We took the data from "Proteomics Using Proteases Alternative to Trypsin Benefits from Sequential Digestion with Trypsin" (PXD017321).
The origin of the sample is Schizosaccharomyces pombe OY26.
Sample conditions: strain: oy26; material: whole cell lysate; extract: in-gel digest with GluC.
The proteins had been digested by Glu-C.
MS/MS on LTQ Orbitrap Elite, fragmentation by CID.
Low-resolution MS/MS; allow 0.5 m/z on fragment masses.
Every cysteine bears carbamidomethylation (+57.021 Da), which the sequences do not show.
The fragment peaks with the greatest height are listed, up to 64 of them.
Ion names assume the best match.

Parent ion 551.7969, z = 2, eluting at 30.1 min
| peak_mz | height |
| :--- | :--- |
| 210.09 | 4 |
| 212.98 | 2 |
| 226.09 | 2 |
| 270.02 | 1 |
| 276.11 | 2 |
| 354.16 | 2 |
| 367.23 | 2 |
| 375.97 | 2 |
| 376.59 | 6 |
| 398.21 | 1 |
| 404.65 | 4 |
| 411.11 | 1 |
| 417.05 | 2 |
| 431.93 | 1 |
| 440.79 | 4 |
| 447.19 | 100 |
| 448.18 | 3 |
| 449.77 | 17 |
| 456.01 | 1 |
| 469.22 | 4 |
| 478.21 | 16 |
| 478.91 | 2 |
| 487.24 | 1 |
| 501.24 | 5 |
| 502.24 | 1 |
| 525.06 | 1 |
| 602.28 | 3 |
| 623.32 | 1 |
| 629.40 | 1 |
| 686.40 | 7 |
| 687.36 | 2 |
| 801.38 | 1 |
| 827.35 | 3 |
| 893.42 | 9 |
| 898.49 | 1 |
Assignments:
y_2	276.11
y_4	501.24
y_6	686.40
y_8++	449.77
b_4	417.05
b_6	602.28
b_8	827.35
y_8-H2O++	440.79
y_9++ or b_9++	478.21
y_4 iso1	502.24
y_6 iso1	687.36
Proposed sequence: FGPDGKPKKE
Probability correct: 0.99
Modified residues: none
Elemental formula: C50H79N13O15
Backbone bonds with an ion: 4 of 9
Protein match: Valine--tRNA ligase (vas2, O75005)
Location: 120-129